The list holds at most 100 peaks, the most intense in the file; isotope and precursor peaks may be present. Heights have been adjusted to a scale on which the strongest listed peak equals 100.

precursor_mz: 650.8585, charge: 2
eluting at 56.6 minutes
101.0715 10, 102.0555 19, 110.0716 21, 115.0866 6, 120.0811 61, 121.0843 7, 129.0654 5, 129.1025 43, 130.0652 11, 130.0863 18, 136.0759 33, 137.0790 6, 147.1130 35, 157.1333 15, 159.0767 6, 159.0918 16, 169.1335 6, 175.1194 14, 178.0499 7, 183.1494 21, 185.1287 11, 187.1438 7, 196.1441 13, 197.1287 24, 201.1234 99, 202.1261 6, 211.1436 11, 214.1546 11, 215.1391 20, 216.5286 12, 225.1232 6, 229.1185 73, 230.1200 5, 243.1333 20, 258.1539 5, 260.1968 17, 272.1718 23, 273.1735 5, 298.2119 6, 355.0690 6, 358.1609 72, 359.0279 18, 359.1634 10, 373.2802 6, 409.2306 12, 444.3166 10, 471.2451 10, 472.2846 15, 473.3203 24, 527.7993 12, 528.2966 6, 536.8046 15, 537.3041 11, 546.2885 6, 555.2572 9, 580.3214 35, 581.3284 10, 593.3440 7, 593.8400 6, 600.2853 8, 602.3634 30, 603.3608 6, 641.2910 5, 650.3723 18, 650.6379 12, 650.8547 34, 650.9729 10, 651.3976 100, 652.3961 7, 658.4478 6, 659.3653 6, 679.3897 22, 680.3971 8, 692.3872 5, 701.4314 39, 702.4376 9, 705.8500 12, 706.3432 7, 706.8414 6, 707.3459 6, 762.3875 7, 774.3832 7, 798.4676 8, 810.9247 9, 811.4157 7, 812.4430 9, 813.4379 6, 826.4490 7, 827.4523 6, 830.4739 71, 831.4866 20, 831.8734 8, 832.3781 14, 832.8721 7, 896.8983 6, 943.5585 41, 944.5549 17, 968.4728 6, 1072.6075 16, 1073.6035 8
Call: DLEIEVEGLRK 99%
Elemental formula: C56H97N15O20
Calculated monoisotopic mass: 1299.7034 Da
Share of listed intensity explained: 46%
Source protein: Keratin, type I cytoskeletal 23 (Krt23, Q99PS0)
Species: Mus musculus
Observed mass: 1299.702 Da
Fragment matches:
102.0555 → imm(E)
129.1025 → y(1)-H2O
130.0863 → y(1)-NH3
147.1130 → y(1)
201.1234 → a(2)
202.1261 → a(2) iso1
215.1391 → int. LE-CO
225.1232 → int. LE-H2O
229.1185 → b(2)
230.1200 → b(2) iso1
243.1333 → int. LE
358.1609 → b(3)
359.1634 → b(3) iso1
471.2451 → b(4)
472.2846 → y(8)^2+
473.3203 → y(4)
527.7993 → y(9)-H2O^2+
528.2966 → y(9)-H2O^2+ iso1
536.8046 → y(9)^2+
537.3041 → y(9)^2+ iso1
593.3440 → y(10)^2+
593.8400 → y(10)^2+ iso1
600.2853 → b(5)
602.3634 → y(5)
701.4314 → y(6)
702.4376 → y(6) iso1
830.4739 → y(7)
943.5585 → y(8)
944.5549 → y(8) iso1
1072.6075 → y(9)
1073.6035 → y(9) iso1

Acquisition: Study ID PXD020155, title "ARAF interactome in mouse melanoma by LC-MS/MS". The analysed material came from Mus musculus. Sample conditions: strain: NRAS-mutated mouse melanoma cells; material: cultured melanoma cells; medium: HAM F-12 with 10% fetal bovine serum; extract: anti-ARAF immunoprecipitation, on-bead tryptic digest. The proteins underwent trypsin digestion. Tandem mass spectra were obtained on Q Exactive HF-X by means of HCD fragmentation.